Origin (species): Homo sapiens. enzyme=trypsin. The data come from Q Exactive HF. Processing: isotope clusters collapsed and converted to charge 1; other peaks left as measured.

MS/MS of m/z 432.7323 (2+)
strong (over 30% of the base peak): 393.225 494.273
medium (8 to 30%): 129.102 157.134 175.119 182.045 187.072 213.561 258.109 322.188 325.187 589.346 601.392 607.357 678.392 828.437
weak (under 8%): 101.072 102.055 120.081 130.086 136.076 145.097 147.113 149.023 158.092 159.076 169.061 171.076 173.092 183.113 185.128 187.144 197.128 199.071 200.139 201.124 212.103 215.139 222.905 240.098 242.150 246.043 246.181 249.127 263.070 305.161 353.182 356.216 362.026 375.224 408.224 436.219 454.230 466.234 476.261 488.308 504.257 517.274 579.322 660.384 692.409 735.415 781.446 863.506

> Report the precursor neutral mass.
The m/z less the proton mass (1.00728), all multiplied by 2, is 863.450 Da.

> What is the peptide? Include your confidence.
EGALTAFR (confidence 99%)

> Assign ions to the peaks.
m/z 102.06: a1
m/z 120.08: imm. F
m/z 145.10: int TA-CO
m/z 157.13: int AL-CO
m/z 158.09: y1-NH3
m/z 159.08: a2
m/z 169.06: b2-H2O
m/z 173.09: int TA
m/z 175.12: y1
m/z 185.13: int AL
m/z 187.07: b2
m/z 187.14: int LT-CO
m/z 197.13: int LT-H2O
m/z 215.14: int LT
m/z 240.10: b3-H2O
m/z 242.15: int GAL
m/z 258.11: b3
m/z 305.16: y2-NH3
m/z 322.19: y2
m/z 353.18: b4-H2O
m/z 393.23: y3
m/z 454.23: b5-H2O
m/z 476.26: y4-H2O
m/z 494.27: y4
m/z 589.35: y5-H2O
m/z 607.36: y5
m/z 660.38: y6-H2O
m/z 678.39: y6
m/z 735.42: y7

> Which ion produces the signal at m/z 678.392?
m/z 678.392: y6, the last 6 residues (ALTAFR), charge 1+.

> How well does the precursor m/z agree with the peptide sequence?
Error -0.1 ppm vs. calculated m/z 432.7323.